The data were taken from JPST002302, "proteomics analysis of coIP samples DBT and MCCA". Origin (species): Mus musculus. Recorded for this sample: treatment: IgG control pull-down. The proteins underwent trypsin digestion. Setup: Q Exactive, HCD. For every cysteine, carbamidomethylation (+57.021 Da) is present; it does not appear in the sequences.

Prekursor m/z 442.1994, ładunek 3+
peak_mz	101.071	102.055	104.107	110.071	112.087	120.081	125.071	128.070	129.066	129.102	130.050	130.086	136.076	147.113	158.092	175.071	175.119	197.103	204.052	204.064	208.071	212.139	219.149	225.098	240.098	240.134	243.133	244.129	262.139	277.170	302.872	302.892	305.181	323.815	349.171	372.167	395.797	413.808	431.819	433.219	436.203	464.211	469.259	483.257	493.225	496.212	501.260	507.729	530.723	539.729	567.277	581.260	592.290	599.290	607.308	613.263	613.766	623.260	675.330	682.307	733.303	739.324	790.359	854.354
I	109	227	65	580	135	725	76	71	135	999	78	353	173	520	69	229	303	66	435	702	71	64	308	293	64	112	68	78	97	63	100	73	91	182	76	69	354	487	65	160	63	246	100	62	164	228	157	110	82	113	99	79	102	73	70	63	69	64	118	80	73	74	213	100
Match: VFSHN[Deamidated]M[Oxidation]VGSSDK, 0.99
Modified residues: deamidation on N5 and oxidation on M6; Elemental formula: C55H85N15O21S; Calculated monoisotopic mass: 1323.5765 Da; Source protein: Myosin-binding protein C, cardiac-type (Mybpc3, O70468); Position in protein: 1135-1146; Measured neutral mass: 1323.576 Da
Assigned peaks:
y_1-H2O: 129.102
immonium F: 120.081
immonium H: 110.071
y_1: 147.113
y_1-NH3: 130.086
a_2: 219.149
y_9-CH4SO++: 464.211
y_9++: 496.212
y_8-CH4SO: 790.359
y_5: 493.225
y_7-CH4SO: 675.330
y_10++: 539.729
y_10-CH4SO++: 507.729
y_6: 592.290
y_8: 854.354
y_2: 262.139
y_10-H2O++: 530.723
y_11-CH4SO++: 581.260
y_2-H2O: 244.129
y_3: 349.171
y_7: 739.324
b_6: 733.303
y_11++ 13C: 613.766
internal FSH: 372.167
y_11++: 613.263
y_4: 436.203